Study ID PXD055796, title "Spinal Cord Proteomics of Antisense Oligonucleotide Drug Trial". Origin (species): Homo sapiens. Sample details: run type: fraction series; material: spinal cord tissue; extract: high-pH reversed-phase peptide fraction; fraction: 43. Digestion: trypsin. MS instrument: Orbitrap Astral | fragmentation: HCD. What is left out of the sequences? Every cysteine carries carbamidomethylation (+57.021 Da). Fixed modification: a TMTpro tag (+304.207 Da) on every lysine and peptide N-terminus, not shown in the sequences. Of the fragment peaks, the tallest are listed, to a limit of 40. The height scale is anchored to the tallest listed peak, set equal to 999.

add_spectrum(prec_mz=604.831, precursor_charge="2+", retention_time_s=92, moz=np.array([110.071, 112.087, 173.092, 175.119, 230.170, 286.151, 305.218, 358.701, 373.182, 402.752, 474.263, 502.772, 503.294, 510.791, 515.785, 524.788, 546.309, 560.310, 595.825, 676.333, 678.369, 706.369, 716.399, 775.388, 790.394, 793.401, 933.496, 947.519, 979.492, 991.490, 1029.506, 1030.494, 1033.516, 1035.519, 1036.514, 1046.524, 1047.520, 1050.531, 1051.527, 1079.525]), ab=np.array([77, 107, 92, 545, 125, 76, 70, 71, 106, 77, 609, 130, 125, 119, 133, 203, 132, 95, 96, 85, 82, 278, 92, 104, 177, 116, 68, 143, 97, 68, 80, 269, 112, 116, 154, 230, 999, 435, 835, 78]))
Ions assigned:
175.119 y1
503.294 y4
706.369 b4
933.496 b6
373.182 y3-NH3
678.369 a4
595.825 precursor-H2O++
112.087 Imm-R-NH3
Putative IDs:
  NGETINTR	0.98
Elemental formula: C43[13C]7H86N14[15N]2O18
Matched intensity: 18%
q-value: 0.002
From protein: Cullin-1 (CUL1, Q13616)
Location: 192-199
Taxon: Homo sapiens
Observed mass: 1207.647 Da
Residues the ladder does not order: N1-T4, I5-N6